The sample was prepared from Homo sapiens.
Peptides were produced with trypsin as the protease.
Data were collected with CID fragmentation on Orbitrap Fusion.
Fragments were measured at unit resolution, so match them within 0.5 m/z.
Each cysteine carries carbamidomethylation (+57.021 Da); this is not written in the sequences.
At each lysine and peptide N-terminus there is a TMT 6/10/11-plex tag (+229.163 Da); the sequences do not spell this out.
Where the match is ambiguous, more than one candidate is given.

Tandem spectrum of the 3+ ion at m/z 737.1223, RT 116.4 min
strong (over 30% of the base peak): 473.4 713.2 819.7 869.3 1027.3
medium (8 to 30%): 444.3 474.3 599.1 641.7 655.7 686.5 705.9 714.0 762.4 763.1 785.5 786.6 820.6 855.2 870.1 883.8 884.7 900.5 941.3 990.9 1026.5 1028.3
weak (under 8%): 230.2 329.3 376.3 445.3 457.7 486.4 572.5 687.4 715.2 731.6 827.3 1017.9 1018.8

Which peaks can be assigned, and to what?
376.3 y1 +K; 473.4 y2 +P; 572.5 y3 +V; 686.5 y4 +N; 785.5 y5 +V; 900.5 y6 +D; 827.3 y11 2+; 883.8 y12 2+ +L; 941.3 y13 2+ +D; 329.3 b1 +V; 444.3 b2 +D; 457.7 b4 2+ +LK; 486.4 b5 2+ +G; 599.1 b7 2+ +PQ; 655.7 b8 2+ +I; 713.2 b9 2+ +D; 762.4 b10 2+ +V; 819.7 b11 2+ +N; 869.3 b12 2+ +V; 445.3 b2 M+1; 474.3 y2 M+1; 687.4 y4 M+1; 786.6 y5 M+1

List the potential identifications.
VDLKGPQIDVNVPK (confidence 99%)

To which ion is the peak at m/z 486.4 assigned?
The signal at m/z 486.4 is annotated b5 2+: the first 5 residues (VDLKG), charge 2+.

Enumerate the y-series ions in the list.
y1, y2, y3, y4, y5, y6, y11, y12 and y13.